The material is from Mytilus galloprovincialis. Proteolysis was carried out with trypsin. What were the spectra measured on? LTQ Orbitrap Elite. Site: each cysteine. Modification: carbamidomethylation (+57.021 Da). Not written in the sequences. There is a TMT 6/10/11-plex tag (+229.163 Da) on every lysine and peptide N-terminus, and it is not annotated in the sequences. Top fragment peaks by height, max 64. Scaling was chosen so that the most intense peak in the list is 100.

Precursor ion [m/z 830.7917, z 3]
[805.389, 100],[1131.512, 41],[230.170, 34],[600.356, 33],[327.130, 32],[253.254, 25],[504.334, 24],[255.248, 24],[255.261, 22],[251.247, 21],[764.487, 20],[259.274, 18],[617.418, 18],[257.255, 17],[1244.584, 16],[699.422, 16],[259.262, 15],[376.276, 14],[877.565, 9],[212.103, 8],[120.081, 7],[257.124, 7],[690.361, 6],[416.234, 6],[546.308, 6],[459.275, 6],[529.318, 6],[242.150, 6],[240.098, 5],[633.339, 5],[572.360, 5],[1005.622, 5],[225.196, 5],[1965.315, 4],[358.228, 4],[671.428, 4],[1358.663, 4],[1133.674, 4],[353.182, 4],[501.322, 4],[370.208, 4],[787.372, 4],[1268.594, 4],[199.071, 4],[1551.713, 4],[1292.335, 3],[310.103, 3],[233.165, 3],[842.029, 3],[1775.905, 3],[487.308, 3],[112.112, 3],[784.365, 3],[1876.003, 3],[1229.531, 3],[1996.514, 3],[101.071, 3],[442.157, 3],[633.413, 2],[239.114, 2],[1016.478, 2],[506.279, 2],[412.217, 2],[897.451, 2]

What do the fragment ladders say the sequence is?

With m/z 830.7917 and charge 3+, the precursor has a neutral mass of 2489.353 Da.

Series: y; read from: C-terminus; start: water plus a proton (19.018):
y1 376.276: +357.258 = K(+229.16)
y2 504.334: +128.058 = Q
y3 617.418: +113.084 = L/I
y4 764.487: +147.069 = F
y5 877.565: +113.078 = L/I
y6 1005.622: +128.057 = Q
y7 1133.674: +128.052 = Q
From the final y ion to the whole peptide (MH+): 1356.69 = a stretch that the mass alone does not identify

b series, reading in from the N-terminus, initial value a proton (1.007):
b1 358.228: +357.221 = Q with the terminal +229.16
b2 459.275: +101.047 = T
b3 546.308: +87.033 = S
b4 633.339: +87.031 = S
b5 690.361: +57.022 = G
b6 805.389: +115.028 = D
b8 1016.478: +211.089 = a gap that could be N + P
b9 1131.512: +115.034 = D
b10 1244.584: +113.072 = L/I

Given the precursor mass, the b ion at 1244.584 and the y ion at 1133.674 break bonds that are 113.11 apart: L/I

The steps fix QTSSGD<gap 211.089>DLLQQLFLQK, where a mass stands for residues that they leave open. L is written for L/I.

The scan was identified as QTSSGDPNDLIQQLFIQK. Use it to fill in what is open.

211.089 = PN (calculated 211.096)
Whole peptide: calculated 2489.353 Da, measured 2489.353.

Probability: 0.99
Assignments:
m/z 805.389: b6
m/z 1131.512: b9
m/z 230.170: tag ion
m/z 327.130: DPN internal
m/z 504.334: y2
m/z 764.487: y4
m/z 617.418: y3
m/z 1244.584: b10
m/z 376.276: y1
m/z 877.565: y5
m/z 212.103: PN internal
m/z 120.081: immonium F
m/z 257.124: QQ internal
m/z 690.361: b5
m/z 546.308: b3
m/z 459.275: b2
m/z 242.150: IQ internal
m/z 633.339: b4
m/z 1005.622: y6
m/z 358.228: b1
m/z 1133.674: y7
m/z 370.208: IQQ internal
m/z 787.372: b6-H2O
m/z 487.308: y2-NH3
m/z 101.071: immonium Q
m/z 442.157: DPND internal
m/z 1016.478: b8